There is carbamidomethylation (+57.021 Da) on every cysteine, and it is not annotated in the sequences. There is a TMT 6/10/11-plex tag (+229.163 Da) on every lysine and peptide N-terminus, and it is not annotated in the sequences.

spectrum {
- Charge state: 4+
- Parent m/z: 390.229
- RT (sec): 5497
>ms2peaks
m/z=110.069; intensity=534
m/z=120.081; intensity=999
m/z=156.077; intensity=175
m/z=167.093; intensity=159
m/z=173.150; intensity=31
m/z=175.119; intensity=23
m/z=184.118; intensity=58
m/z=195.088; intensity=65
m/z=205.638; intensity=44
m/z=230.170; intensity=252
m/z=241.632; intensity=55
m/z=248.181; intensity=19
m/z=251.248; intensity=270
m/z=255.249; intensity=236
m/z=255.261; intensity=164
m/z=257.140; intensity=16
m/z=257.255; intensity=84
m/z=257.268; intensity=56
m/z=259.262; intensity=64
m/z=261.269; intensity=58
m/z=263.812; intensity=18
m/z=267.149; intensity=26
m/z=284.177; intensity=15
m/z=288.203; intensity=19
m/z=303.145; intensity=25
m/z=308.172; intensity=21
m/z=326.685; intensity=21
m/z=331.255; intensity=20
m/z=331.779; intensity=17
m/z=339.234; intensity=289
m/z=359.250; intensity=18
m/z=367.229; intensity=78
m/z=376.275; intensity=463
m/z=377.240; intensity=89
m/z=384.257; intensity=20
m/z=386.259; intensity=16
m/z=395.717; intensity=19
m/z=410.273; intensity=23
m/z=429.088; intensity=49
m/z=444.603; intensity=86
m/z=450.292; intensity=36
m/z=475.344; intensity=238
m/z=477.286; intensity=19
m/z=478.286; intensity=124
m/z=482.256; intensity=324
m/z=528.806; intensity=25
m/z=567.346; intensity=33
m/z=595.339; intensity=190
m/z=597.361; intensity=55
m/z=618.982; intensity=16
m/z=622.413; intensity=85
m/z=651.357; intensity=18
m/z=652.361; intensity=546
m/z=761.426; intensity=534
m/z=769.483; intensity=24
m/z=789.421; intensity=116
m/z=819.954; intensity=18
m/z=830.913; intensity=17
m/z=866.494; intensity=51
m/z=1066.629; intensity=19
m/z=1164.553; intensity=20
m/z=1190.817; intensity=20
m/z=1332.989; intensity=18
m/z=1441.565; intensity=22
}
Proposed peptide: HDLGHFFVK
Assignment confidence: 99%
Other candidates: nothing close
Molecular formula: C69[13C]8H114N16[15N]2O16; Calculated monoisotopic mass: 1556.8869 Da; Share of listed intensity explained: 70%; Bond coverage: 8 of 8; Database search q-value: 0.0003; Protein: Biliverdin reductase B (A0A3Q2E5V0); Location: 180-188; Protein's organism: Cyprinodon variegatus
Peak annotations:
H immonium 110.069
F immonium 120.081
internal-GH-CO 167.093
b1²⁺ 184.118
internal-GH 195.088
intact tag 230.170
b2²⁺ 241.632
b5³⁺ 263.812
internal-LGH 308.172
b4²⁺ 326.685
a1 339.234
y1-NH3 359.250
b1 367.229
y1 376.275
y2 475.344
b2 482.256
a3 567.346
b3 595.339
y3 622.413
b4 652.361
a5 761.426
y4 769.483
b5 789.421

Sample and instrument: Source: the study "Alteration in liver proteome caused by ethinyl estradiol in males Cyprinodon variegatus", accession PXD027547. Taxon: Cyprinodon variegatus. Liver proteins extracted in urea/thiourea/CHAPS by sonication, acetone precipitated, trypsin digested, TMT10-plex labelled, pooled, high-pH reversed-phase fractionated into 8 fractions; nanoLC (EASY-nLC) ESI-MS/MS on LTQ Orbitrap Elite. Sample details: run type: fraction series; material: liver; sex: male; TMT mix: 5 ethinyl estradiol 100 ng/L pools and 5 solvent control (DMSO) pools; time: 7 days exposure. Protein digestion was performed with trypsin. Tandem mass spectra were obtained on LTQ Orbitrap Elite.